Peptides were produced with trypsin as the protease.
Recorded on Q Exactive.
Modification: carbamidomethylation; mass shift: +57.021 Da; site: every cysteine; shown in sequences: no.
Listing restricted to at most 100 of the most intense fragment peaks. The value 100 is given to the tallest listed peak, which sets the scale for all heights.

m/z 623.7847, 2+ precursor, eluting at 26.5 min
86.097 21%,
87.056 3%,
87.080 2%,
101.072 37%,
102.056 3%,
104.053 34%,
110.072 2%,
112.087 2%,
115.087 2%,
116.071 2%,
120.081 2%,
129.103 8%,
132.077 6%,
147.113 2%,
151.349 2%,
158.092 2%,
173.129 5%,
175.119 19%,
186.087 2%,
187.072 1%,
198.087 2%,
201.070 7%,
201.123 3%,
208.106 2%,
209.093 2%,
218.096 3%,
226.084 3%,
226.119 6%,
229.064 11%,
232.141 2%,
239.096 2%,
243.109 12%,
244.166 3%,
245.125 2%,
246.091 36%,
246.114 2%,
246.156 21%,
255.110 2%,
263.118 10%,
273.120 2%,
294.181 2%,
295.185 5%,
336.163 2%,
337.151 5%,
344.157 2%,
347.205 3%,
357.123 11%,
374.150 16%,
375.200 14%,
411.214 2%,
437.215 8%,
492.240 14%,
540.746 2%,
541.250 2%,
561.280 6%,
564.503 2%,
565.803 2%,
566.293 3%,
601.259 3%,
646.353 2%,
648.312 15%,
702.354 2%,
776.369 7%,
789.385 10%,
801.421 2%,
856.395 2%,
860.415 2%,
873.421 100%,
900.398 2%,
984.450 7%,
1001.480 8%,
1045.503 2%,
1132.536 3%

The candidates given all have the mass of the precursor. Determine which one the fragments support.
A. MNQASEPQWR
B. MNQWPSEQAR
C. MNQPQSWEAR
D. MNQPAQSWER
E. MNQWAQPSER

C, i.e. MNQPQSWEAR. Matches among the b and y ions: 6 for A, 7 for B, 11 for C, 7 for D and 6 for E.

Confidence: 99%
Peak annotations: [(87.056, "imm N"), (101.072, "imm Q"), (102.056, "imm E"), (104.053, "imm M"), (112.087, "imm R-NH3"), (158.092, "y1-NH3"), (175.119, "y1"), (218.096, "a2"), (226.119, "int(QP)"), (229.064, "b2-NH3"), (243.109, "int(NQ)"), (246.091, "b2"), (246.156, "y2"), (357.123, "b3-NH3"), (374.150, "b3"), (375.200, "y3"), (437.215, "y7^2+"), (492.240, "y8-H2O^2+"), (561.280, "y4"), (648.312, "y5"), (776.369, "y6"), (856.395, "y7-NH3"), (873.421, "y7"), (984.450, "y8-NH3"), (1001.480, "y8")]